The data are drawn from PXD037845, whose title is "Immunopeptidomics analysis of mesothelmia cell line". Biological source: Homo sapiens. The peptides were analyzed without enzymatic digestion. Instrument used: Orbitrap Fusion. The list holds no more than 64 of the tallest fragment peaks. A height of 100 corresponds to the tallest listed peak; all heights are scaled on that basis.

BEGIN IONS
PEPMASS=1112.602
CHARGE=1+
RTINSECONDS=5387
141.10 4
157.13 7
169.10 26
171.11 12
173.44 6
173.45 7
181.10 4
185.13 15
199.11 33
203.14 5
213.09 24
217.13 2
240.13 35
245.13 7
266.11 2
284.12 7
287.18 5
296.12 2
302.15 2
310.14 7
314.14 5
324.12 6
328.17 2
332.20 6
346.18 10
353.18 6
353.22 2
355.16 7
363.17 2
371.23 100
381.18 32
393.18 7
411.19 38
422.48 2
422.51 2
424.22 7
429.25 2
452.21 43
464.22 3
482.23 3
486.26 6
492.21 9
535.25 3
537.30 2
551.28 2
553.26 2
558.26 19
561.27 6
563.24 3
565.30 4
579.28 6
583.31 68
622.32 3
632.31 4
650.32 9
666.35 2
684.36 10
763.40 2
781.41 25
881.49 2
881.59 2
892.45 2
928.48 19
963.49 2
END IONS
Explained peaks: 203.14 y2, 371.23 y4, 486.26 y5, 583.31 y6, 684.36 y7, 781.41 y8, 928.48 y9, 185.13 b2, 332.20 b3, 429.25 b4, 353.22 y4-H2O, 565.30 y6-H2O, 666.35 y7-H2O, 763.40 y8-H2O, 892.45 b9-H2O, 963.49 b10-H2O, 157.13 a2, 240.13 int. PAA, 284.12 int. DPA, 296.12 int. TPD-H2O, 310.14 int. PDP, 314.14 int. TPD, 328.17 int. FPT-H2O, 346.18 int. FPT, 355.16 int. DPAA, 381.18 int. PDPA, 411.19 int. PTPD, 452.21 int. PDPAA, 579.28 int. PTPDPA
Top hit: AIFPTPDPAAL, firm, 99%
PTMs: none; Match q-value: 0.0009; Precursor neutral mass: 1111.595 Da; Order not shown by the fragments: A1-I2, P8-A9, A10-L11